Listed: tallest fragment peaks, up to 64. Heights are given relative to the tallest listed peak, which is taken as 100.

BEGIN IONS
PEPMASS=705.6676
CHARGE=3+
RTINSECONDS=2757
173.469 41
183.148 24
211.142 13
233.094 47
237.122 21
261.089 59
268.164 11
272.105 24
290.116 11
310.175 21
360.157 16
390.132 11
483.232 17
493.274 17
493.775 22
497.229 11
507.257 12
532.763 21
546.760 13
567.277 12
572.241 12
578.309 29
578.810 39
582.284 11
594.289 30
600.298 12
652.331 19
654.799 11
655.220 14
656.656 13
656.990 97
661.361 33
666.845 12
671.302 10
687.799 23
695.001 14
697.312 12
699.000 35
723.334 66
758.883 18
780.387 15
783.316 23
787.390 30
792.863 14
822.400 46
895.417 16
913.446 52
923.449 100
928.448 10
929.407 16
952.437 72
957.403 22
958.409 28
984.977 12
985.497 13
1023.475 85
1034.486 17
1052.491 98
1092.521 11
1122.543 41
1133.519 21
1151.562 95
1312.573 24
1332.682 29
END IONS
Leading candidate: C[Carboxymethyl]KGC[Carboxymethyl]FKPIVAGDQNVEYK
Confidence: 99%
Mods: carboxymethylation on C1 and carboxymethylation on C4
Theoretical neutral mass: 2113.9813 Da
Share of listed intensity explained: 30%
Order not shown by the fragments: C1-K2, G3-F5, P7-I8, N14-E16, Y17-K18
Ion assignments: 272.105 = b2-H2O; 290.116 = b2; 310.175 = y2; 497.229 = b8++; 546.760 = b9++; 582.284 = b10++; 652.331 = y5; 655.220 = b5; 666.845 = y12++; 723.334 = b13-H2O++; 780.387 = y6; 783.316 = b6; 895.417 = y7; 913.446 = y16++; 952.437 = y8; 1023.475 = y9; 1092.521 = b9; 1122.543 = y10; 1332.682 = y12
Probably mixed in: VC[Carboxymethyl]VETVESGAMTK/2 at m/z 706.33, with 261.089 = b2; 360.157 = b3; 507.257 = y5; 594.289 = y6; 822.400 = y8; 923.449 = y9; 1052.491 = y10; 1151.562 = y11; 1312.573 = y12

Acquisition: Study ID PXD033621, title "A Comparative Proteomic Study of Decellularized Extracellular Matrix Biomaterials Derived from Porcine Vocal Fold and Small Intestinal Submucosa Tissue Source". Species sampled: Sus scrofa. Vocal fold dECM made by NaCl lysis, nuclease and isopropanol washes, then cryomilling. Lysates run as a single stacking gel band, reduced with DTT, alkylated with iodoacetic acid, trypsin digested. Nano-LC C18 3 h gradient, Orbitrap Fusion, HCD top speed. Sample details: material: vocal fold; treatment: native (not decellularized). The digest was prepared with trypsin. These spectra were measured on Orbitrap Fusion.